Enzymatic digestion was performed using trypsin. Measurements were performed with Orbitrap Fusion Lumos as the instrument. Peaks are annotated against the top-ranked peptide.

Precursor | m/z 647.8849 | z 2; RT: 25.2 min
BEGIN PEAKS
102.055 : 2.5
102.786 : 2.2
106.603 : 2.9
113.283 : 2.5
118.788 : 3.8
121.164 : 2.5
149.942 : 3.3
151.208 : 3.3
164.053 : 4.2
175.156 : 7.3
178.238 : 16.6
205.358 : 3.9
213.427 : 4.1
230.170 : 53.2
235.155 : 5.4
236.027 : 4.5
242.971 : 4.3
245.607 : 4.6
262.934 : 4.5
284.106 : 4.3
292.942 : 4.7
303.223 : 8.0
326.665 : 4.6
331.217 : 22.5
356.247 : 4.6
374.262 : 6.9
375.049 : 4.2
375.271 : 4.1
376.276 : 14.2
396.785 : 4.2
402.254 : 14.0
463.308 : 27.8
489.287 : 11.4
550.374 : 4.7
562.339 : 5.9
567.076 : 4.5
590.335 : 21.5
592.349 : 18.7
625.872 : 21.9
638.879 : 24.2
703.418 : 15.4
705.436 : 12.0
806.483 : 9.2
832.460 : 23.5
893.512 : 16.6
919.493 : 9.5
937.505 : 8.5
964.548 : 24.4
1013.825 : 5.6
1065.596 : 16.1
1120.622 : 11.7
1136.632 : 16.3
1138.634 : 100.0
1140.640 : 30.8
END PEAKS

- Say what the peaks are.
  376.276 → y1 +K(tmt)
463.308 → y2 +S
592.349 → y3 +E
705.436 → y4 +I
806.483 → y5 +T
893.512 → y6 +S
964.548 → y7 +A
331.217 → b1 +(tmt)-T
402.254 → b2 +A
489.287 → b3 +S
590.335 → b4 +T
703.418 → b5 +I
832.460 → b6 +E
919.493 → b7 +S
303.223 → a1
374.262 → a2
562.339 → a4
638.879 → precursor-H2O(2+)
102.055 → imm(E)
230.170 → tag ion

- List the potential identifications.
  * (tmt)-TASTIESK(tmt) - high

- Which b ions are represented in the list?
  b1, b2, b3, b4, b5, b6 and b7.

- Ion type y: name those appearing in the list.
  y1, y2, y3, y4, y5, y6 and y7.